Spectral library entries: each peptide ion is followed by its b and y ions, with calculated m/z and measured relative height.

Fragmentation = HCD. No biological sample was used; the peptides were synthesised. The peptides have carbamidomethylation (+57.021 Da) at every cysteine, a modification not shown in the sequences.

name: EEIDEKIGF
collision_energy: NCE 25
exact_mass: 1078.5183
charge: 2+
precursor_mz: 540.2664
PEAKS
166.086 / 49 [y1]
223.108 / 55 [y2]
259.092 / 81 [b2]
336.192 / 11 [y3]
372.177 / 5 [b3]
411.224 / 22 [y7²⁺]
464.287 / 42 [y4]
593.329 / 37 [y5]
708.356 / 100 [y6]
821.440 / 34 [y7]
END

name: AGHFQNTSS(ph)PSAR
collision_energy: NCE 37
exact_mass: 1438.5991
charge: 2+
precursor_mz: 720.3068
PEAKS
175.119 / 21 [y1]
246.156 / 7 [y2]
266.125 / 100 [b3]
413.193 / 27 [b4]
430.241 / 82 [y4]
541.252 / 13 [b5]
655.295 / 9 [b6]
756.342 / 7 [b7]
785.319 / 5 [y7]
1174.489 / 5 [y10]
END

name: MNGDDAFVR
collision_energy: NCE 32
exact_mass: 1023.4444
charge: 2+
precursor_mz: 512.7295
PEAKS
175.119 / 21 [y1]
246.091 / 21 [b2]
274.187 / 12 [y2]
303.112 / 3 [b3]
421.256 / 24 [y3]
447.209 / 1 [y8²⁺]
492.293 / 45 [y4]
607.320 / 48 [y5]
722.347 / 16 [y6]
779.368 / 100 [y7]
893.411 / 69 [y8]
END

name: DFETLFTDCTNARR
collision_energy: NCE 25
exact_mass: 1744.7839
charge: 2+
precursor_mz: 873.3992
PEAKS
175.119 / 10 [y1]
263.103 / 3 [b2]
392.145 / 5 [b3]
493.193 / 6 [b4]
570.764 / 2 [y9²⁺]
606.277 / 7 [b5]
677.830 / 23 [y11²⁺]
742.352 / 7 [y12²⁺]
753.345 / 6 [b6]
777.378 / 36 [y6]
815.886 / 100 [y13²⁺]
854.393 / 2 [b7]
969.420 / 5 [b8]
1571.679 / 3 [b13]
END

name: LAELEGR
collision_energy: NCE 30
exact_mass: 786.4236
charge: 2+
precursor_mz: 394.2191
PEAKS
175.119 / 15 [y1]
185.128 / 40 [b2]
232.140 / 28 [y2]
314.171 / 8 [b3]
361.183 / 21 [y3]
474.267 / 41 [y4]
603.310 / 100 [y5]
674.347 / 84 [y6]
END